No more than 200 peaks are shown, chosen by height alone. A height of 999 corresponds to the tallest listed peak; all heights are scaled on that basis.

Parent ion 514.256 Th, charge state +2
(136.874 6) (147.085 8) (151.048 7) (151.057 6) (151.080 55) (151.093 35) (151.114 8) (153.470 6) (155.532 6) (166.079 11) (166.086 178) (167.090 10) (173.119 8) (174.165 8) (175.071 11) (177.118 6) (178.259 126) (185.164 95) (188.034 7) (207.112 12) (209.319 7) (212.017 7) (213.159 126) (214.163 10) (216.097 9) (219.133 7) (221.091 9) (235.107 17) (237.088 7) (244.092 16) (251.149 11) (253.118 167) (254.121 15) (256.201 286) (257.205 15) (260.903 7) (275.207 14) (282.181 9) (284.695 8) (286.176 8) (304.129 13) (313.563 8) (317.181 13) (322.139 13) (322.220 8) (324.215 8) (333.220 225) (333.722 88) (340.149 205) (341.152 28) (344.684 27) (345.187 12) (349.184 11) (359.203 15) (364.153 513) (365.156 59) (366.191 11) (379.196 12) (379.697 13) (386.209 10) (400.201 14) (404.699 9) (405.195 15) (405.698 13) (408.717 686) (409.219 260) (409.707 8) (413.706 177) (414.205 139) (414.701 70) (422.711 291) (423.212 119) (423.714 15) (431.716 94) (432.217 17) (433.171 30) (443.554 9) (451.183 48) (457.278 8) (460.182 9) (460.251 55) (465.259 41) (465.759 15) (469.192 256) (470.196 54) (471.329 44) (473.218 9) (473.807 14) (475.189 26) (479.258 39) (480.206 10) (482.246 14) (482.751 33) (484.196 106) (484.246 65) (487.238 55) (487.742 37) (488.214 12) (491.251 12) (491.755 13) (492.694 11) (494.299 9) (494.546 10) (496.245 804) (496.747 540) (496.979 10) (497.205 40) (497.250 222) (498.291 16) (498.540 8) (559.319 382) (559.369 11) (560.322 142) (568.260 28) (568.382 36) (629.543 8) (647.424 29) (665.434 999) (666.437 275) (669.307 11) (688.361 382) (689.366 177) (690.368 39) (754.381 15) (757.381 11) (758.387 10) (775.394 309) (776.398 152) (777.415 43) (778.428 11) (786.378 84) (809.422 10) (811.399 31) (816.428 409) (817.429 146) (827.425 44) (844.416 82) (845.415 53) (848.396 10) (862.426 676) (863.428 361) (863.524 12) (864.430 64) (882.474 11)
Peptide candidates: {"RTTTVESSF": "99%"}
Mods: none
Elemental formula: C43H70N12O17
Theoretical neutral mass: 1026.4982 Da
Taxon: Homo sapiens
Stretches of unproven order: R1-T3
Peak identities: 166.086 = y1, 253.118 = y2, 340.149 = y3, 469.192 = y4, 568.260 = y5, 669.307 = y6, 359.203 = b3, 460.251 = b4, 559.319 = b5, 688.361 = b6, 344.684 = b6 2+, 775.394 = b7, 862.426 = b8, 431.716 = b8 2+, 235.107 = y2-H2O, 322.139 = y3-H2O, 451.183 = y4-H2O, 757.381 = b7-H2O, 379.196 = b7-H2O 2+, 844.416 = b8-H2O, 422.711 = b8-H2O 2+, 167.090 = y1 M+1, 254.121 = y2 M+1, 341.152 = y3 M+1, 345.187 = b6 2+ M+1, 423.212 = b8-H2O 2+ M+1, 423.714 = b8-H2O 2+ M+2, 432.217 = b8 2+ M+1, 470.196 = y4 M+1, 560.322 = b5 M+1, 689.366 = b6 M+1, 690.368 = b6 M+2, 758.387 = b7-H2O M+1, 776.398 = b7 M+1, 845.415 = b8-H2O M+1, 863.428 = b8 M+1, 864.430 = b8 M+2

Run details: This sample is of Homo sapiens origin. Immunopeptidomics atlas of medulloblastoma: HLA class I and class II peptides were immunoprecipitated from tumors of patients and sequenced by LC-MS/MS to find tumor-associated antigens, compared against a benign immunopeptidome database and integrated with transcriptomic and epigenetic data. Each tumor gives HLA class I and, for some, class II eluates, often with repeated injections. Sample details: material: brain tumor tissue; clinical group: medulloblastoma; extract: HLA class I immunoprecipitation (W6/32). No digest: the peptides were measured without adding a protease. These are CID spectra acquired on Orbitrap Fusion Lumos.